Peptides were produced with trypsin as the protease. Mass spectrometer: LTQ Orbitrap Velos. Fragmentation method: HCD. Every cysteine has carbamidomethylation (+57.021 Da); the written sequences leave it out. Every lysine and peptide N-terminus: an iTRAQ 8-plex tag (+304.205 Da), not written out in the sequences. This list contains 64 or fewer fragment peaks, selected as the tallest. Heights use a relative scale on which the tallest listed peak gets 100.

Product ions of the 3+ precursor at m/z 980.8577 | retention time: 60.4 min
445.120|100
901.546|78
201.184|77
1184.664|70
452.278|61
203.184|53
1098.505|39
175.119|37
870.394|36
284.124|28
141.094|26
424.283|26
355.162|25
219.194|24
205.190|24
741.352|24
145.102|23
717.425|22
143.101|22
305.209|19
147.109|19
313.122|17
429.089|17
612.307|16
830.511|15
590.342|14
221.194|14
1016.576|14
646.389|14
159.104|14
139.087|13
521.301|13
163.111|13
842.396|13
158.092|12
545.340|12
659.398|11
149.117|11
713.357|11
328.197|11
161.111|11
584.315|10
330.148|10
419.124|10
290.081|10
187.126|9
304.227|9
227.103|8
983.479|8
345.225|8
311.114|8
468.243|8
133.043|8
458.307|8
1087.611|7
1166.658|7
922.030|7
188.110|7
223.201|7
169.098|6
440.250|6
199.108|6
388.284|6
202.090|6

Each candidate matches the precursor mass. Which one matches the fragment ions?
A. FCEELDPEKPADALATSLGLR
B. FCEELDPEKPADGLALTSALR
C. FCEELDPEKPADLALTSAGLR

Option: A; peptide: FCEELDPEKPADALATSLGLR.

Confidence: 99%
Peak identities:
ion	m/z
y1	175.119
y3	345.225
y4	458.307
y5	545.340
y6	646.389
y7	717.425
y8	830.511
y9	901.546
y10	1016.576
y11	1087.611
y12	1184.664
y15²⁺	922.030
b1	452.278
b2	612.307
b3	741.352
b4	870.394
b5	983.479
b6	1098.505
y1-NH3	158.092
y3-NH3	328.197
y12-H2O	1166.658
a1	424.283
a2	584.315
a3	713.357
a4	842.396
int. PA	169.098
int. PE-CO	199.108
int. PE	227.103
int. PAD	284.124
int. CE	290.081
int. PADA	355.162
int. CEE	419.124
int. PADAL	468.243
int. PEK	659.398
imm. C(cam)	133.043
whole tag	305.209